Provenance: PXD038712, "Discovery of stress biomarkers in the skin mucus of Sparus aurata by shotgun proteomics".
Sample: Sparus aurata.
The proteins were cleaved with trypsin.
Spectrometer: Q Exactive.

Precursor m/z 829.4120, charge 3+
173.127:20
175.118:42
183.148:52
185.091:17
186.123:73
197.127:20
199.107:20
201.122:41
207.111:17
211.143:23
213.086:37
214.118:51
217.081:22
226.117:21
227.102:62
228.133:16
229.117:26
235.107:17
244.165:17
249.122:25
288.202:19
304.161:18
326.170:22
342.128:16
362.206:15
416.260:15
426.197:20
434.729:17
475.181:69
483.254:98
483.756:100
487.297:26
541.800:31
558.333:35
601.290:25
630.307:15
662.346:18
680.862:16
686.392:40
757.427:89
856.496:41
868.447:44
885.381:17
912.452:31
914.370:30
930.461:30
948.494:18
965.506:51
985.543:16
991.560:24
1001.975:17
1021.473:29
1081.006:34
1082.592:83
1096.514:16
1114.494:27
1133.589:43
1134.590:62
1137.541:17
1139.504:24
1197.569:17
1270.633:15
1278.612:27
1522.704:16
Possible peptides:
1. VGPQYQASVPDFDPEVAQAAQLR	confident
Error: -3.9 ppm | Explained intensity: 30% | Cleavages seen: 11 of 22 | From protein: REST corepressor 1 (RCOR1, A0A671YHW7) | Location: 66-88 | Taxon: Sparus aurata | Observed mass: 2485.214 Da
Peak labels: 175.12: y1, 288.20: y2, 416.26: y3, 487.30: y4, 558.33: y5, 686.39: y6, 757.43: y7, 856.50: y8, 985.54: y9, 1082.59: y10, 541.80: y10^2, 930.46: b9, 912.45: b9-H2O, 326.17: internal PEV, 342.13: internal DPE, 475.18: internal PDFD